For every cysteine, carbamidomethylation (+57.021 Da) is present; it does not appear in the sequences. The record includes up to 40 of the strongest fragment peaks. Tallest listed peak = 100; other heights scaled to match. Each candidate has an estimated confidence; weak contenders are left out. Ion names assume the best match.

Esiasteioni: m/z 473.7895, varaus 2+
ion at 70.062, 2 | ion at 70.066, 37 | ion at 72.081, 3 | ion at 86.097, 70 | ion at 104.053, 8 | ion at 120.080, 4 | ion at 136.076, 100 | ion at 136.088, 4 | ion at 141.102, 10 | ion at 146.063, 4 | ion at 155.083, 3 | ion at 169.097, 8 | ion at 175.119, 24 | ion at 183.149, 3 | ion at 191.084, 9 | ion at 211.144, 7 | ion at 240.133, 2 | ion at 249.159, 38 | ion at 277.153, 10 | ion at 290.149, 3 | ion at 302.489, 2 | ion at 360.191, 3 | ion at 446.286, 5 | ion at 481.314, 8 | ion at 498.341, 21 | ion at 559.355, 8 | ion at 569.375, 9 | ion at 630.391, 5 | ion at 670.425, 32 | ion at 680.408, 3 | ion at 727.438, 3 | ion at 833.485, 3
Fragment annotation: y1 +R = 175.119 | y4 +PLL = 498.341 | y5 +A = 569.375 | y6 +T = 670.425 | y7 +Y = 833.485 | b2 +LY = 277.153 | y4-NH3 = 481.314 | b3-H2O = 360.191 | a2 = 249.159 | internal AP-CO = 141.102 | internal AP = 169.097 | internal PL-CO = 183.149 | internal PL = 211.144 | immonium P = 70.066 | immonium L/I = 86.097 | immonium Y = 136.076
Interpretation: LYTAPLLR, 0.99
Modified residues: none; Calculated monoisotopic mass: 945.5648 Da; Precursor mass error: -0.3 ppm; Share of listed intensity explained: 85%; Bond coverage: 5 of 7

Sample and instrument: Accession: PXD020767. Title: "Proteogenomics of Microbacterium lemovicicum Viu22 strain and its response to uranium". Species sampled: Microbacterium sp. LEw-1055. Sample conditions: strain: Viu22. The peptides come from proteins digested with trypsin. Data were collected on Q Exactive HF.